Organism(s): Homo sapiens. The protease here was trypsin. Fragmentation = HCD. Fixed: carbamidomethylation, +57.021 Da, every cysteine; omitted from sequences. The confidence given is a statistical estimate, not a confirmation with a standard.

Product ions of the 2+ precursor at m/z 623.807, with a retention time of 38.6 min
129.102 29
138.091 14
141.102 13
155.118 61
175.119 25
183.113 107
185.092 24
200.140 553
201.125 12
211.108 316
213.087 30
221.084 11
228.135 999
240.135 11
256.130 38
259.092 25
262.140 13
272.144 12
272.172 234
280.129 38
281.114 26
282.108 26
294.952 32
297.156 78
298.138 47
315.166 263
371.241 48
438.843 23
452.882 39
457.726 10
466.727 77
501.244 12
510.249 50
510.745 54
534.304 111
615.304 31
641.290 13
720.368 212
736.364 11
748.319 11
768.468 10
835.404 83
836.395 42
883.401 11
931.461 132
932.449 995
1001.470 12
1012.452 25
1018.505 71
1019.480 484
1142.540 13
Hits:
  NLSPDGQ[Deamidated]YVPR	very high
Formula: C54H83N15O19
Monoisotopic mass: 1245.5990 Da
Intensity explained: 83%
Backbone bonds with an ion: 7 of 10
Protein match: Anterior gradient protein 3 (AGR3, Q8TD06)
Protein positions: 108-118
Neutral mass: 1245.599 Da
Residues the ladder does not order: N1-L2, P4-D5, G6-Q7
Peak assignments: 175.119 y1, 272.172 y2, 371.241 y3, 534.304 y4, 720.368 y6, 932.449 y8, 466.727 y8++, 1019.480 y9, 510.249 y9++, 228.135 b2, 315.166 b3, 457.726 y8-H2O++, 1001.470 y9-H2O, 211.108 b2-NH3, 297.156 b3-H2O, 298.138 b3-NH3, 200.140 a2, 183.113 internal-LS-H2O, 185.092 internal-SP, 201.125 internal-LS, 213.087 internal-PD